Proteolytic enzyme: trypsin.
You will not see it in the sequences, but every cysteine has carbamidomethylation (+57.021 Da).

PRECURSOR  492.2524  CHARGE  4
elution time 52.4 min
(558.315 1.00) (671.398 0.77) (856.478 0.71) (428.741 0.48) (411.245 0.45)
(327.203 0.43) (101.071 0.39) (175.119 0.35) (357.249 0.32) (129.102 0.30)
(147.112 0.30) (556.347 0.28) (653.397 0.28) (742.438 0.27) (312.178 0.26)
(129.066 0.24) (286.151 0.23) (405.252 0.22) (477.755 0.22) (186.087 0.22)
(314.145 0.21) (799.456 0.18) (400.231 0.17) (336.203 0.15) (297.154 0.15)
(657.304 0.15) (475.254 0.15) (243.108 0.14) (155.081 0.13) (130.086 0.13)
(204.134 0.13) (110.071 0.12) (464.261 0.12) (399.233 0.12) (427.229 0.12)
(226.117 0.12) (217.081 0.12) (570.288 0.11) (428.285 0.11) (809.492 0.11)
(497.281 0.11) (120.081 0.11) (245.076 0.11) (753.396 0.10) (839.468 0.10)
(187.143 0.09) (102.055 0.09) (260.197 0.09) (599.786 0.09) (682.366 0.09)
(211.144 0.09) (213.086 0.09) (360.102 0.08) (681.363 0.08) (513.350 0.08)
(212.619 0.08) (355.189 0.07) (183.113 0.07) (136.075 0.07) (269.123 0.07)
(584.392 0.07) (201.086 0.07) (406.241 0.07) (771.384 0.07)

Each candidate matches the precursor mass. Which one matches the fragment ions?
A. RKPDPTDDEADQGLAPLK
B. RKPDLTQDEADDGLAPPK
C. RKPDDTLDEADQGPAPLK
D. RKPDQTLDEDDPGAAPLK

RKPDQTLDEDDPGAAPLK, labeled D.

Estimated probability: 99%
Fragment matches: [(327.20, "y7^2"), (101.07, "imm. Q"), (357.25, "y3"), (129.10, "y1-H2O"), (147.11, "y1"), (556.35, "y6"), (653.40, "y7"), (477.76, "b8^2"), (297.15, "int PGAA"), (657.30, "b11^2"), (130.09, "y1-NH3"), (226.12, "int PGA"), (428.29, "y4"), (497.28, "b4"), (839.47, "b7"), (102.06, "imm. E"), (260.20, "y2"), (599.79, "b10^2"), (360.10, "int DED"), (355.19, "b6-NH3^2")]